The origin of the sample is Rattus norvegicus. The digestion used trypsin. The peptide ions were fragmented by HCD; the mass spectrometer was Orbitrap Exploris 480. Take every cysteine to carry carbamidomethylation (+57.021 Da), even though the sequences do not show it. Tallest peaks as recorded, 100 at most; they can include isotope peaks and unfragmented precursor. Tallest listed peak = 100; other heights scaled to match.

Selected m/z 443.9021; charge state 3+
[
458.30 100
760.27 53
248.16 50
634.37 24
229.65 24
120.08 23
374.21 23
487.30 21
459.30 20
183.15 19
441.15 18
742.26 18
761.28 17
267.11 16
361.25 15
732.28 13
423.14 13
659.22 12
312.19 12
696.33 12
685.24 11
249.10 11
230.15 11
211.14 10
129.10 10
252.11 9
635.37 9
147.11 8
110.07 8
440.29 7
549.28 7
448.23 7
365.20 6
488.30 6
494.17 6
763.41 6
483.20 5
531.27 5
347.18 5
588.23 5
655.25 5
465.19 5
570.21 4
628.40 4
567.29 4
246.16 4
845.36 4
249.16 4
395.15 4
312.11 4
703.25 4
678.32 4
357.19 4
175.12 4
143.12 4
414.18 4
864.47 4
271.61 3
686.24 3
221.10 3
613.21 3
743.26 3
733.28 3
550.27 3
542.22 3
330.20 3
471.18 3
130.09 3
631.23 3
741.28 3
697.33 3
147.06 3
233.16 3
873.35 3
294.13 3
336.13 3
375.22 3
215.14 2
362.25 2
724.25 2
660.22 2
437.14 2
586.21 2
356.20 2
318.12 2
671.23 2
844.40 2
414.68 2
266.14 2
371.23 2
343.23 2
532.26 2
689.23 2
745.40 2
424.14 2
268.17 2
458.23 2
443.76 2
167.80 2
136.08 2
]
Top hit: HNLTTEFLQAR
Est. probability: 0.99
Also possible: none found
PTMs: none; Elemental formula: C58H92N18O18; Theoretical neutral mass: 1328.6837 Da; Source protein: Chloride channel protein (Clcn6, A6IU39); Location: 852-862; Species: Rattus norvegicus; Order taken from the database: H1-N2
Peak annotations: 634.37: y5 | 120.08: Imm-F | 374.21: y3 | 487.30: y4 | 696.33: b6 | 252.11: b2 | 635.37: y5 iso1 | 110.07: Imm-H | 549.28: b5-H2O | 448.23: b4-H2O | 365.20: b3 | 488.30: y4 iso1 | 763.41: y6 | 347.18: b3-H2O | 567.29: b5 | 246.16: y2 | 678.32: b6-H2O | 357.19: y3-NH3 | 175.12: y1 | 864.47: y7 | 697.33: b6 iso1 | 375.22: y3 iso1 | 356.20: y3-H2O | 745.40: y6-H2O